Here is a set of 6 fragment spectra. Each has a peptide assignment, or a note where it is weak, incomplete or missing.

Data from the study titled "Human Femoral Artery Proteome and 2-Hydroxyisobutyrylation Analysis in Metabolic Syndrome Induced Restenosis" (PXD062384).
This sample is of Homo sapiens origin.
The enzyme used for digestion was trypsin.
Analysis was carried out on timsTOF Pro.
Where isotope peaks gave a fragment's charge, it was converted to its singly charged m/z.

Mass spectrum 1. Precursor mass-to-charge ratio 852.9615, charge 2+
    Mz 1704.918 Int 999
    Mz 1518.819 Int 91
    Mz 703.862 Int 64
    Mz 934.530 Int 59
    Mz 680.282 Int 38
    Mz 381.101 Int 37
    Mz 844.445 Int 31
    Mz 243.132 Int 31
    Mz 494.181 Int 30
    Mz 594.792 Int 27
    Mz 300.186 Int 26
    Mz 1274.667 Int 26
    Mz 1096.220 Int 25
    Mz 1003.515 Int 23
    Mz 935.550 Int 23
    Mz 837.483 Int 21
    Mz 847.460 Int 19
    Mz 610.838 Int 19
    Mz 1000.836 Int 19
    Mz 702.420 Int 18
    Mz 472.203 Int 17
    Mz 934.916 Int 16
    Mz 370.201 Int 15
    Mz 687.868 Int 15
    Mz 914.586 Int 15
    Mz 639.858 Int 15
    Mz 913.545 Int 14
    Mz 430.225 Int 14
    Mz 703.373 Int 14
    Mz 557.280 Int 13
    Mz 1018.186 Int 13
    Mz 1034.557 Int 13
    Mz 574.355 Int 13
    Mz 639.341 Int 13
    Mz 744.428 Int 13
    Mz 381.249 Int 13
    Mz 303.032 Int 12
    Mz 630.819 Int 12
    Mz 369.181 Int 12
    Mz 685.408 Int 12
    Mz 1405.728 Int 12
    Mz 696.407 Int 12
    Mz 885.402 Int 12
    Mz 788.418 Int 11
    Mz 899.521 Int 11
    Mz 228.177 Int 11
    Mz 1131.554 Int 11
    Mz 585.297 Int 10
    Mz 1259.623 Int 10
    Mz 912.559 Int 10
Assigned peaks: 1704.92 precursor | 1518.82 y15 | 680.28 b7 | 844.45 precursor-17(2+) | 300.19 b3 | 1003.52 b10 | 702.42 y7 | 703.37 y14(2+) | 574.36 y6 | 1405.73 y14 | 1131.55 b11 | 912.56 y9
Putative IDs:
1) SVLEGGDIPLQGLSGLK + a sodium ion in place of a proton (+21.982 Da) (site open), probability 40%
2) anything else, probability 60%
Neutral mass: 1703.908 Da

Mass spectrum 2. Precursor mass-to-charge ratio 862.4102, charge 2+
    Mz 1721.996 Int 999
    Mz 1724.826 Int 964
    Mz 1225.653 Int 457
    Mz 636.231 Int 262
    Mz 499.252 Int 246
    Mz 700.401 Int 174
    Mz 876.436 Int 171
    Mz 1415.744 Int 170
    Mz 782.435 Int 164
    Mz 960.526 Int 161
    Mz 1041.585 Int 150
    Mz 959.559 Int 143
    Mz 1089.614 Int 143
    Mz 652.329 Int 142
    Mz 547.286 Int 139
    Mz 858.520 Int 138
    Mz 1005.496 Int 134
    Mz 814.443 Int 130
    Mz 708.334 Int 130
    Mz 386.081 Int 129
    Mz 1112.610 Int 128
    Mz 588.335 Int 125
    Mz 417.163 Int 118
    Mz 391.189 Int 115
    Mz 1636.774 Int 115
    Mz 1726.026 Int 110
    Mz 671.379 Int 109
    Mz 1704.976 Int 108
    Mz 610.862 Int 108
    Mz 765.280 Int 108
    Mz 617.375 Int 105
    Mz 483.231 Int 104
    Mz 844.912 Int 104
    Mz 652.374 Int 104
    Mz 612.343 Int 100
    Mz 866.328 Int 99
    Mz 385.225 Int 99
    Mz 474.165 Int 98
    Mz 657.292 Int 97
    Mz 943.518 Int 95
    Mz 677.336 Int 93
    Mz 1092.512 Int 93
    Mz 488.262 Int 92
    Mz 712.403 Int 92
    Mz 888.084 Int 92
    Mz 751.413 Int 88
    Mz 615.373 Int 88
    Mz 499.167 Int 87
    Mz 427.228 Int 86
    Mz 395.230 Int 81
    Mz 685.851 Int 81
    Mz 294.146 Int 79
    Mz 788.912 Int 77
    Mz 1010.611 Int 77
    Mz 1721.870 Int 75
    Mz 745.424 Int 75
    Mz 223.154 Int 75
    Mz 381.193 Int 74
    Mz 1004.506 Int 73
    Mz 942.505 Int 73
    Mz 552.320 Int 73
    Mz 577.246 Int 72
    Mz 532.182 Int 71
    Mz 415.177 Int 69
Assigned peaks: 1225.65 y10 | 636.23 b4 | 959.56 y8 | 858.52 y7 | 386.08 b2 | 765.28 b5 | 866.33 b6 | 385.23 y3-17 | 751.41 y12(2+) | 499.17 b3 | 745.42 y6
Putative IDs:
1) C[+119.0041]YLHETLETIINR, probability 90%
Calculated monoisotopic mass: 1722.8069 Da
Mass error: -0.6 ppm
Cleavages seen: 7 of 12
Neutral mass: 1722.806 Da

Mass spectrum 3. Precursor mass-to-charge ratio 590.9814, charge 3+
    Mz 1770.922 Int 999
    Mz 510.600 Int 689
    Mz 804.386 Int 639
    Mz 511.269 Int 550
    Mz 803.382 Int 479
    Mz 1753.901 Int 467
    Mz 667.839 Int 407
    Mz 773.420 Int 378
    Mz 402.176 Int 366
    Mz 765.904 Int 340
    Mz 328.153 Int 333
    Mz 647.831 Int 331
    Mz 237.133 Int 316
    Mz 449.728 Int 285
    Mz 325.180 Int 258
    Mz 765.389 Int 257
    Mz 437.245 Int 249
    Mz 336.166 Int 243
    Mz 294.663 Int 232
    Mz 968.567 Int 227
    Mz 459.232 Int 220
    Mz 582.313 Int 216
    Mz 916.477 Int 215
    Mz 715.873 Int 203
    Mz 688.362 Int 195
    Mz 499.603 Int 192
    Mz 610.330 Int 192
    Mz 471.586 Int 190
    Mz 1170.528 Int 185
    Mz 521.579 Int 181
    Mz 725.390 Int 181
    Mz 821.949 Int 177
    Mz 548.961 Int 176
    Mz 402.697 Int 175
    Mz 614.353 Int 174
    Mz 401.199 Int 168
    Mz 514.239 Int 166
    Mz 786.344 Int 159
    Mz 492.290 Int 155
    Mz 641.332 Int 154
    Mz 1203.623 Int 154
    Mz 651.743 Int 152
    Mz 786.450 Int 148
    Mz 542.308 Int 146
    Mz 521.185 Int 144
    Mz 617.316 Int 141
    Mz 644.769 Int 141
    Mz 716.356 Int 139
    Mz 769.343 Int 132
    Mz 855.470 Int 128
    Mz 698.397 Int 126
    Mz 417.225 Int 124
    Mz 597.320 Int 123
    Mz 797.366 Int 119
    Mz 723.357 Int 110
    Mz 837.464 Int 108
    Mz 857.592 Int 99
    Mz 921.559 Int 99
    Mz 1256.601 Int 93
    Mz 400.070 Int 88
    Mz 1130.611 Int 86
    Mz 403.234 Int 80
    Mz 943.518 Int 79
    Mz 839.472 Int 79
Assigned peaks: 510.60 y12(3+) | 803.38 y6 | 667.84 b12(2+) | 765.39 y12(2+) | 437.25 y3 | 336.17 y5-17(2+) | 968.57 b9 | 916.48 y7 | 715.87 y11(2+) | 688.36 y5 | 821.95 y13(2+) | 786.34 y6-17 | 641.33 b6 | 542.31 b10(2+) | 855.47 b8 | 837.46 b8-18 | 1130.61 y9
Putative IDs:
1) GAIVHYTILN[+0.9840]NHVYR, probability 98%
Calculated monoisotopic mass: 1769.9213 Da
Mass error: +0.6 ppm
Cleavages seen: 8 of 14
Neutral mass: 1769.922 Da

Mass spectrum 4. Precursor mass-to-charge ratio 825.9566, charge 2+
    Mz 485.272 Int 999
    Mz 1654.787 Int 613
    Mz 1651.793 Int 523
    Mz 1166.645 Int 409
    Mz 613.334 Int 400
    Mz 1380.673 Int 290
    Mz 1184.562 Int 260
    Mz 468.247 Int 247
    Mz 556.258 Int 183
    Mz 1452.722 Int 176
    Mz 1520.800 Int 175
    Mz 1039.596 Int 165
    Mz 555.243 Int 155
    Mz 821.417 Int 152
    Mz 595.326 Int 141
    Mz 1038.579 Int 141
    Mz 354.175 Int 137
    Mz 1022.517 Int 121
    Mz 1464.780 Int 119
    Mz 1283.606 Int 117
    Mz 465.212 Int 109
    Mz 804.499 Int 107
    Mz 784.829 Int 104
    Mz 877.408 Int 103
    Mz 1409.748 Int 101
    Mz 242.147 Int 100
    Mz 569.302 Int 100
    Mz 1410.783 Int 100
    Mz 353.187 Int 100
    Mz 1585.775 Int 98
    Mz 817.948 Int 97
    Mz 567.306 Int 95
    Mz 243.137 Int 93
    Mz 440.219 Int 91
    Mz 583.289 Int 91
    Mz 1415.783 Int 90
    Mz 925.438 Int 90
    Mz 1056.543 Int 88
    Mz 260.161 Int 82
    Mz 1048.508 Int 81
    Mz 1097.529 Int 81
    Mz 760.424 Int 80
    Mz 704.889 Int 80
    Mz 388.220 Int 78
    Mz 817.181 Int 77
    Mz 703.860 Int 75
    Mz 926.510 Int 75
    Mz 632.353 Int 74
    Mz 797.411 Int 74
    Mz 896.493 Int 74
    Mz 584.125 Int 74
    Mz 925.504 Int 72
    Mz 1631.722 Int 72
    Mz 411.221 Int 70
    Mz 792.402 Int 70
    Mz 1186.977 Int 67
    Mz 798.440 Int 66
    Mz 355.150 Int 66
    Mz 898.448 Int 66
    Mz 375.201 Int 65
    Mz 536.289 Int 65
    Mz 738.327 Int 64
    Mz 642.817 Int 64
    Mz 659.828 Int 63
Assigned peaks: 485.27 y4 | 1166.65 b10 | 613.33 y5 | 468.25 y4-17 | 1520.80 y13-17 | 1038.58 b9 | 354.18 int QPQ | 1409.75 y12 | 243.14 y2-17 | 260.16 y2 | 760.42 b13(2+) | 388.22 y3 | 926.51 b8+i | 632.35 b11(2+) | 925.50 b8
Putative IDs:
1) LKPEDITQIQPQQL, probability 99%
Calculated monoisotopic mass: 1649.8988 Da
Mass error: -0.1 ppm
Cleavages seen: 7 of 13
Neutral mass: 1649.899 Da

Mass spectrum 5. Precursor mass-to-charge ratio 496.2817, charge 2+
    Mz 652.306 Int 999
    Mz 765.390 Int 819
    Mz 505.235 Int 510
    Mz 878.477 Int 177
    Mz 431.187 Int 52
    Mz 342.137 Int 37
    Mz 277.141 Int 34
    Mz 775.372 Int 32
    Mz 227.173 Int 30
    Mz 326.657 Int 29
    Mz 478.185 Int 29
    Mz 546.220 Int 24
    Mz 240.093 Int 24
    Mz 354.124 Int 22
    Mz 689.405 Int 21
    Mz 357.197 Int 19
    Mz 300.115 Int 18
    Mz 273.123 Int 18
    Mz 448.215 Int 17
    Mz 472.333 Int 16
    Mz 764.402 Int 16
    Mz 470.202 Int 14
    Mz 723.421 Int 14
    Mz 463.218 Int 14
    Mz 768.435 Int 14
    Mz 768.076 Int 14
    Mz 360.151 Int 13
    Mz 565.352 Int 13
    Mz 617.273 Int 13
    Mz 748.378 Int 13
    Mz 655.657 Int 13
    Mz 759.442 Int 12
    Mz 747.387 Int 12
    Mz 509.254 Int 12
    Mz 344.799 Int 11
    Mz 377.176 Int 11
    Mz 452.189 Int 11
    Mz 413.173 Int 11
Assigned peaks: -
Putative IDs: no confident match
Neutral mass: 990.549 Da

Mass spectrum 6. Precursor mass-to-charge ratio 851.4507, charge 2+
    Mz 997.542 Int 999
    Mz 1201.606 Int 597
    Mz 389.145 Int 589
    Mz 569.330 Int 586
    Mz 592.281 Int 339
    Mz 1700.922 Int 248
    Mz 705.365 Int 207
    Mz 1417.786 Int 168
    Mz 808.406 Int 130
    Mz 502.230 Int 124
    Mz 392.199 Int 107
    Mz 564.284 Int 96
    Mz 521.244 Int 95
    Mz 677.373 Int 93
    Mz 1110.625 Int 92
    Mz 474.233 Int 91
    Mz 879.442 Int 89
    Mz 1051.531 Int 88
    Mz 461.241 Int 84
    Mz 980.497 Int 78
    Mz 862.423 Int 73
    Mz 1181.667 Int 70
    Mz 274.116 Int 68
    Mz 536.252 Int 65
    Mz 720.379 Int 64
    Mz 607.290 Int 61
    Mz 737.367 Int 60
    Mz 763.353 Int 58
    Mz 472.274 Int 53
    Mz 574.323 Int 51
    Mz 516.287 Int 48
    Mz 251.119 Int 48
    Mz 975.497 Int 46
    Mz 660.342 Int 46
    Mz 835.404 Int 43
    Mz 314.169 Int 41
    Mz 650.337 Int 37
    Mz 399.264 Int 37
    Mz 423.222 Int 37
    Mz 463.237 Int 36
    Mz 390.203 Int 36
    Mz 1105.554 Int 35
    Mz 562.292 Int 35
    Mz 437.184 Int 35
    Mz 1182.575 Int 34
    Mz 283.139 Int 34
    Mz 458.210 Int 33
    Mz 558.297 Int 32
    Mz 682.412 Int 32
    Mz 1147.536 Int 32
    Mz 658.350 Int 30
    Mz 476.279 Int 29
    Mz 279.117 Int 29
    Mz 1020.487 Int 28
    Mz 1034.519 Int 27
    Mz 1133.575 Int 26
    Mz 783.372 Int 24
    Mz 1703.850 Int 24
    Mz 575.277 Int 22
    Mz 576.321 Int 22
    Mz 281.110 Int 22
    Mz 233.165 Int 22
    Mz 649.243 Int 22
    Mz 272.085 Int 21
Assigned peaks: 997.54 y9 | 569.33 y5 | 592.28 b5 | 705.37 b6 | 392.20 b3 | 564.28 a5 | 521.24 b4 | 677.37 a6 | 1110.63 y10 | 461.24 int FLEA | 1181.67 y11 | 472.27 y4 | 251.12 a2 | 423.22 int PPEV | 390.20 int FLE | 682.41 y6 | 279.12 b2 | 1020.49 b9 | 1133.58 b10
Putative IDs:
1) MFLEAIPMSIPPEVK, probability 99%
Calculated monoisotopic mass: 1700.8881 Da
Mass error: -0.8 ppm
Cleavages seen: 8 of 14
Neutral mass: 1700.887 Da